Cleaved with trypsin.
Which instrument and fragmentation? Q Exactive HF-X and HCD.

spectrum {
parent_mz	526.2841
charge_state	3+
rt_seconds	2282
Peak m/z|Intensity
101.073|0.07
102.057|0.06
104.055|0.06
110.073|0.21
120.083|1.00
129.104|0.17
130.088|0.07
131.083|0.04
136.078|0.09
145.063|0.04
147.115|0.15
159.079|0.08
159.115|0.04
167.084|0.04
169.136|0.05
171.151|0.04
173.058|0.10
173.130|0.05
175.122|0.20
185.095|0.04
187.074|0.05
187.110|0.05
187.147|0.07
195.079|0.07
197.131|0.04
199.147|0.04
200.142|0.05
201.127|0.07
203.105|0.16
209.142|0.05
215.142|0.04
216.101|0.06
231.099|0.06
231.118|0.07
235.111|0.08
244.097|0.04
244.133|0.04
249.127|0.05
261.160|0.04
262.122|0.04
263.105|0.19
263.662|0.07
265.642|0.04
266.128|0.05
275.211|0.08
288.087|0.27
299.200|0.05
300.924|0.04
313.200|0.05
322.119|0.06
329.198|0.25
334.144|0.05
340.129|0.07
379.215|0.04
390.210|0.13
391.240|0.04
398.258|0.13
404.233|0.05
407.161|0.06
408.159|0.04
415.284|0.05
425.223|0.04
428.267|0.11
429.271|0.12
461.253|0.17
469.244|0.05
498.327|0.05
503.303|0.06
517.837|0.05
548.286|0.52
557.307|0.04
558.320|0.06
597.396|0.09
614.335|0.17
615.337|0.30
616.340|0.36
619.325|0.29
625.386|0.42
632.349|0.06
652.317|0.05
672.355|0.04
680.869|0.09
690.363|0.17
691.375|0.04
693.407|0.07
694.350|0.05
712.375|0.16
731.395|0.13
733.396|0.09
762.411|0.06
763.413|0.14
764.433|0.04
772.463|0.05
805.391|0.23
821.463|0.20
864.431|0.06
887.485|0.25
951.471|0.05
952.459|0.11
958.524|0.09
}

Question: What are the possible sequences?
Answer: RLQQVFDAASATNR
Estimated probability: 0.99

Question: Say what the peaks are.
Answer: 101.073 = Imm-Q, 120.083 = Imm-F, 175.122 = y1, 263.662 = b4 2+, 265.642 = y5-H2O 2+, 313.200 = b5 2+, 334.144 = int. FDA, 398.258 = b3, 461.253 = y4, 548.286 = y5, 619.325 = y6, 625.386 = b5, 672.355 = y7-H2O, 690.363 = y7, 772.463 = b6, 805.391 = y8, 887.485 = b7, 952.459 = y9, 958.524 = b8

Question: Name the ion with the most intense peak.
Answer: Ion: Imm-F. m/z: 120.083. Corresponds to the immonium ion of phenylalanine.

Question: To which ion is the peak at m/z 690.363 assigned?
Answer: m/z 690.363 = y7; the last 7 residues (AASATNR), charge 1+.